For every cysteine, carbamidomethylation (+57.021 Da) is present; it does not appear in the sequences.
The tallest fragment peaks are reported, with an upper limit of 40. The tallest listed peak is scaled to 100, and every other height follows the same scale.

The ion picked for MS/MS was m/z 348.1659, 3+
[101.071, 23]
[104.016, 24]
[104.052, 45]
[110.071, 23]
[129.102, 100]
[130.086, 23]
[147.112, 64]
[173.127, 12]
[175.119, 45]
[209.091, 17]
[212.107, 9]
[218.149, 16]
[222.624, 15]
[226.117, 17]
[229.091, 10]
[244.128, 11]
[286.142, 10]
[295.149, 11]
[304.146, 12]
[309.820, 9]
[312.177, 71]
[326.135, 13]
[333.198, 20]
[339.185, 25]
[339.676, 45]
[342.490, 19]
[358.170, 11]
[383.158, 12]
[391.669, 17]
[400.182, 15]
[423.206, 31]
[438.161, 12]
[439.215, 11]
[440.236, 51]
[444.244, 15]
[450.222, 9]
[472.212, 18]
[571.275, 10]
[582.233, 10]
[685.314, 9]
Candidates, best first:
1. DKNNMQHR	98%
Monoisotopic mass: 1041.4774 Da; Share of listed intensity explained: 51%; Bond coverage: 7 of 7; From protein: Heterogeneous nuclear ribonucleoprotein H3 (HNRNPH3, P31942); Order not fixed by the main ion series: none
Ions assigned:
  312.177 y2
  440.236 y3
  175.119 y1
  104.052 imm. M
  423.206 y3-NH3
  110.071 imm. H
  101.071 imm. Q
  342.490 precursor-NH3 3+
  472.212 b4
  226.117 b2-H2O
  391.669 y6-NH3 2+
  400.182 y6 2+
  295.149 y2-NH3
  244.128 b2
  358.170 b3
  229.091 internal NN
  571.275 y4
  286.142 y4 2+
  212.107 y3-NH3 2+
  685.314 y5
  309.820 y7 3+

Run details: Sampled organism(s): Homo sapiens. Cleaved with trypsin. The peptide ions were fragmented by HCD.